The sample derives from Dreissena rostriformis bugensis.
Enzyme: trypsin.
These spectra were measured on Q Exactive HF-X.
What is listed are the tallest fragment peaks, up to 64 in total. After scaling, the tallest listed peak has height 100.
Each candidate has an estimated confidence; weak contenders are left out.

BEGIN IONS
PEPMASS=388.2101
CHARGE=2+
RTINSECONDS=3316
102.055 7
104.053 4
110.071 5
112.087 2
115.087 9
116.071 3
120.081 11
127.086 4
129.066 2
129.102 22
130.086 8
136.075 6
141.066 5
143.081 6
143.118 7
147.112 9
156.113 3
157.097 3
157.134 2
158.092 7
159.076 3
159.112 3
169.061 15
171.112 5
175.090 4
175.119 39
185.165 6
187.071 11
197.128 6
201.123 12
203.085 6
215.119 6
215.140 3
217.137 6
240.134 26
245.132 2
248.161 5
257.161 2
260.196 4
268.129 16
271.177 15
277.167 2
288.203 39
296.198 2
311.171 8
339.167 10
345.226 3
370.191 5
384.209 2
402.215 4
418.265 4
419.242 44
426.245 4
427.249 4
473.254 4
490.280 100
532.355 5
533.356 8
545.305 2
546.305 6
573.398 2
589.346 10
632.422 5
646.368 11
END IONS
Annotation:
| m/z | ion |
|---|---|
| 175.12 | y1 |
| 288.20 | y2 |
| 419.24 | y3 |
| 490.28 | y4 |
| 589.35 | y5 |
| 646.37 | y6 |
| 187.07 | b2 |
| 158.09 | y1-NH3 |
| 271.18 | y2-NH3 |
| 402.22 | y3-NH3 |
| 473.25 | y4-NH3 |
| 169.06 | b2-H2O |
| 268.13 | b3-H2O |
| 339.17 | b4-H2O |
| 102.06 | a1 |
| 159.08 | a2 |
| 129.10 | int(GV-CO) |
| 143.12 | int(VA-CO) |
| 157.10 | int(GV) |
| 171.11 | int(VA) |
| 175.09 | int(AM-CO) |
| 203.09 | int(AM) |
| 217.14 | int(ML-CO) |
| 245.13 | int(ML) |
| 104.05 | imm(M) |
| 112.09 | imm(R-NH3) |
Candidate: EGVAMLR
Certainty: 99%
Runners-up: nothing close
Modifications: none | Precursor error: -0.2 ppm | Neutral mass: 774.406 Da